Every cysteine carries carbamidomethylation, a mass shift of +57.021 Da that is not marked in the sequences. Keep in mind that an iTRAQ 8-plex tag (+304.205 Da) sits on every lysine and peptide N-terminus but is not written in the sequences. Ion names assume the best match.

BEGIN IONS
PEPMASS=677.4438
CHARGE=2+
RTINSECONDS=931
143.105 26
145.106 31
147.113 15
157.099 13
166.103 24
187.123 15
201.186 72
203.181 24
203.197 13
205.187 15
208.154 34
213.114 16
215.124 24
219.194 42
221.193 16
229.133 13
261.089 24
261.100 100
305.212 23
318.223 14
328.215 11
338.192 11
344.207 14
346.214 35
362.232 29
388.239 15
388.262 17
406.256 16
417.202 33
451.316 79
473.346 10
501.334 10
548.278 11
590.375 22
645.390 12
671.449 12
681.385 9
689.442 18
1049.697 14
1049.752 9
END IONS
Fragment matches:
y1	451.316
b1	406.256
b3	590.375
b4	689.442
b2-H2O	501.334
b4-H2O	671.449
tag ion	305.212
Likeliest peptide: TLAVITK
Confidence: good
Precursor error: -9.0 ppm; Intensity explained: 19%; Bonds covered: 4 of 6; Protein: Dynamin-1-like protein (Dnm1l, O35303); Protein positions: 223-229

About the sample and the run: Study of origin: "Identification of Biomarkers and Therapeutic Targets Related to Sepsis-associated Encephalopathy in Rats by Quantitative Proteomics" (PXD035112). The sample is from Rattus norvegicus. Sample conditions: strain: Sprague-Dawley; material: whole brain tissue; time: 24 h after surgery; mixed groups: cecal ligation and puncture sepsis and sham surgery. Digestion: trypsin. The instrument was TripleTOF 5600.